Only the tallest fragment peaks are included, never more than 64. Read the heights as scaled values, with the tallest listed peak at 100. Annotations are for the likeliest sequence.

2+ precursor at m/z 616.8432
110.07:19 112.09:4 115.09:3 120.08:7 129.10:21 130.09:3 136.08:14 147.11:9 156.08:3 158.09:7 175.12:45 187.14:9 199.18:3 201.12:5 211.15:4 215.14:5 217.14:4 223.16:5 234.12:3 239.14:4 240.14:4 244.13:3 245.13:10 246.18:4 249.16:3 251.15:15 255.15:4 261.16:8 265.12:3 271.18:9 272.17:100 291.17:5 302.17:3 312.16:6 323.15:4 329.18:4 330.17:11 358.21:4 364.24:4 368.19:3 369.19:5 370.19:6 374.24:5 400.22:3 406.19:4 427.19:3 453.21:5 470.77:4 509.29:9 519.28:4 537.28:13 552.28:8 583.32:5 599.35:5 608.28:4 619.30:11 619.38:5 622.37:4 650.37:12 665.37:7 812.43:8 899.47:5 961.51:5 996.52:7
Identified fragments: y(2) at 272.17, y(1) at 175.12, Imm-H at 110.07, HL internal at 251.15, b(5) at 537.28, b(6) at 650.37, a(5) at 509.29, a(2) at 187.14, y(1)-NH3 at 158.09, b(3)-NH3 at 312.16, HL-CO internal at 223.16, y(5) at 583.32, b(2) at 215.14, y(3)-H2O at 369.19, b(9) at 961.51, y(2)-NH3 at 255.15, Imm-R-NH3 at 112.09, NAH internal at 323.15, b(3) at 329.18, a(6) at 622.37, LP internal at 211.15, b(4) at 400.22
Proposed sequence: TINAHLPVDPR (prob. 0.99)
Precursor error: +3.7 ppm | Matched intensity: 54% | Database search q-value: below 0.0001 | Observed mass: 1231.672 Da | Residues whose order the peaks leave open: T1-I2, P7-D9
Looks chimeric with: KENEHTNPSFLVYDR [z=3] - y(3) at 453.21, y(4) at 552.28, y(5) at 665.37, y(6) at 812.43, y(7) at 899.47, y(8) at 996.52

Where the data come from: The sample is from Candida albicans. Sample conditions: material: isolated mitochondria; extract: FASP trypsin digest. Digestion of the proteins employed trypsin. Spectra were acquired by HCD fragmentation; the instrument was LTQ Orbitrap Elite.